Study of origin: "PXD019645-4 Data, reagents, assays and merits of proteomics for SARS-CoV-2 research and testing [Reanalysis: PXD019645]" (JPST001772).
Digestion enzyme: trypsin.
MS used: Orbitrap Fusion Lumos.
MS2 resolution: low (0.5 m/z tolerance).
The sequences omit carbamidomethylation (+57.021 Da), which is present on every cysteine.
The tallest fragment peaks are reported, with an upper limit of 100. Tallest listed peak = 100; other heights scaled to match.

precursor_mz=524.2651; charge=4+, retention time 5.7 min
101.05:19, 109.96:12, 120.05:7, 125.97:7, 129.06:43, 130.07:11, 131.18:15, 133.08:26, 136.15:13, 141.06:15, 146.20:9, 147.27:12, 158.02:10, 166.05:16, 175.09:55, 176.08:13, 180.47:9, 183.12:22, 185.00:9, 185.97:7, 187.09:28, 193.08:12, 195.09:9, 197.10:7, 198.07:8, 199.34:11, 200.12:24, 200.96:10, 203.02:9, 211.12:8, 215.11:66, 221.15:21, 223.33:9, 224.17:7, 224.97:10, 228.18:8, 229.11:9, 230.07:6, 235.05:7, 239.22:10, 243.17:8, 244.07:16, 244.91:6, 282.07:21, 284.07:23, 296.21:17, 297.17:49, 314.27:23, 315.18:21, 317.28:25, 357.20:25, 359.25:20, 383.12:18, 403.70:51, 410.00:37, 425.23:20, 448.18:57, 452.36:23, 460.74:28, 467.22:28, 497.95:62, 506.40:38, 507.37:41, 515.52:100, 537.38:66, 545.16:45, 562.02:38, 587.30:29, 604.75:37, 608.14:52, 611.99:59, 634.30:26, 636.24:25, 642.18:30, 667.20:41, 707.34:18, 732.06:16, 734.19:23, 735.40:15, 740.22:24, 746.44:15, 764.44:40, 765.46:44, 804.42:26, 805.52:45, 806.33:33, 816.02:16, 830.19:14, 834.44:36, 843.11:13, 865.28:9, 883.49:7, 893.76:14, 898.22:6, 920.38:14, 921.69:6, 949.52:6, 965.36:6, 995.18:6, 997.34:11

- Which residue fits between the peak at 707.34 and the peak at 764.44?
  The interval measures 57.10 and matches glycine (G), residue mass 57.02.

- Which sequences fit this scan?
  SSCLPAQQVETEGVAPHKR - firm

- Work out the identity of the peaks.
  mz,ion
537.38,y4
707.34,y6
764.44,y7
497.95,y9^2
611.99,y11^2
740.22,y13^2
448.18,b4
545.16,b5
746.44,y7-18
995.18,y18-18^2
175.09,y1 or b2
109.96,imm(H)

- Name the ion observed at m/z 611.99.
  That peak, m/z 611.99, is y11^2: the last 11 residues (VETEGVAPHKR), charge 2+.

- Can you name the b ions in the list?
  b4 and b5.

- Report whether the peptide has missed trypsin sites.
  1 found, after K18.

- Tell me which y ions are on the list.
  y4, y6, y7, y9, y11 and y13.